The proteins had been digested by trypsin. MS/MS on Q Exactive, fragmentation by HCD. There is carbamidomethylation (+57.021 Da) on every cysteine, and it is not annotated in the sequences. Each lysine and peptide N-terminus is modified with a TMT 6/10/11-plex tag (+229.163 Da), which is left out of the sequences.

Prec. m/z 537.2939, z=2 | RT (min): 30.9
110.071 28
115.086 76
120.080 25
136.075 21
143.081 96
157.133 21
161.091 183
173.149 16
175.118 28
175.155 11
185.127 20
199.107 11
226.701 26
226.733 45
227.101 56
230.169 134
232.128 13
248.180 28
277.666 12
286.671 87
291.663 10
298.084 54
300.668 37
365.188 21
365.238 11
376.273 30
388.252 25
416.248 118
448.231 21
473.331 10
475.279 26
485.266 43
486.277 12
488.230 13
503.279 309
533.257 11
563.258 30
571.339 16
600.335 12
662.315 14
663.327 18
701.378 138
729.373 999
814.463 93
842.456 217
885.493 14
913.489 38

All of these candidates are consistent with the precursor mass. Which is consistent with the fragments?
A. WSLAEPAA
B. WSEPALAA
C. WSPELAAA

Answer: C (WSPELAAA). Matched fragment ions of the b and y series: 4 for A, 5 for B and 8 for C.

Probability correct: 99%
Matched peaks:
| m/z | ion |
|---|---|
| 143.081 | y2-H2O |
| 157.133 | internal LA-CO |
| 161.091 | y2 |
| 185.127 | internal LA |
| 199.107 | internal PE-CO |
| 227.101 | internal PE |
| 230.169 | intact tag |
| 232.128 | y3 |
| 388.252 | a1 |
| 416.248 | b1 |
| 475.279 | a2 |
| 485.266 | b2-H2O |
| 486.277 | b2-H2O iso1 |
| 503.279 | b2 |
| 600.335 | b3 |
| 701.378 | a4 |
| 729.373 | b4 |
| 814.463 | a5 |
| 842.456 | b5 |
| 885.493 | a6 |
| 913.489 | b6 |